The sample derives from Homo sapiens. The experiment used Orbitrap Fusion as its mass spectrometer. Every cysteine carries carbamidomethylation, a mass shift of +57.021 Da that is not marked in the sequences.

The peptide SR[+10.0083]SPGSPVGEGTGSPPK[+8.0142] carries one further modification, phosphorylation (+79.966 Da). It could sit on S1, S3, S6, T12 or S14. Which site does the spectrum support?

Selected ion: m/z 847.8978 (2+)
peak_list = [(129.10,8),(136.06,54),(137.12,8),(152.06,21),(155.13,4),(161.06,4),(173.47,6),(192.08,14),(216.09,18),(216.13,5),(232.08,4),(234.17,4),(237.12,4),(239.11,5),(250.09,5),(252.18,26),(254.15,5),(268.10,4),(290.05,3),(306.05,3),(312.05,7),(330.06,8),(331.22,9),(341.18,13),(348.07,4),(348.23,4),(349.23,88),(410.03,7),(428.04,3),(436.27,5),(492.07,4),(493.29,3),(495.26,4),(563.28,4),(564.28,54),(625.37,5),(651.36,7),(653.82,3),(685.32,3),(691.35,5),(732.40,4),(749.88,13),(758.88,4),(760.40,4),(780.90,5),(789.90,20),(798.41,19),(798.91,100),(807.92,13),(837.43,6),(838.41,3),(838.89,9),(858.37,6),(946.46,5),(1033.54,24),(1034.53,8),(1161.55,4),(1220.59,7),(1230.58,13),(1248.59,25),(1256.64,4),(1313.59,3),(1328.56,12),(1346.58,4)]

S6 accounts for b3 at 341.18 and b5 at 495.26, which S3 cannot do. Ion evidence (b2 at 254.15, b3 at 341.18 and b5 at 495.26) fits S6, not S1. Modification at S6 explains y7 at 651.36, b8 at 858.37 and y11 at 1033.54; modification at T12 does not. The peptide is SR[+10.0083]SPGS[+79.9663]PVGEGTGSPPK[+8.0142]; the site is S6.

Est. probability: 0.99
Fragment matches: 798.91 = p-98^2, 349.23 = y3, 564.28 = b6-98, 252.18 = y2, 1248.59 = b14-98, 1033.54 = y11, 341.18 = b3, 1328.56 = b14-18, 331.22 = y3-18, 838.89 = p-18^2, 137.12 = y1-18, 1034.53 = y11 M+1, 651.36 = y7, 858.37 = b8, 837.43 = y9, 254.15 = b2, 946.46 = b10-98, 436.27 = y4, 1161.55 = b13-98, 1256.64 = y14-98, 760.40 = b8-98, 234.17 = y2-18, 155.13 = y1, 1346.58 = b14, 495.26 = b5, 237.12 = b2-17, 493.29 = y5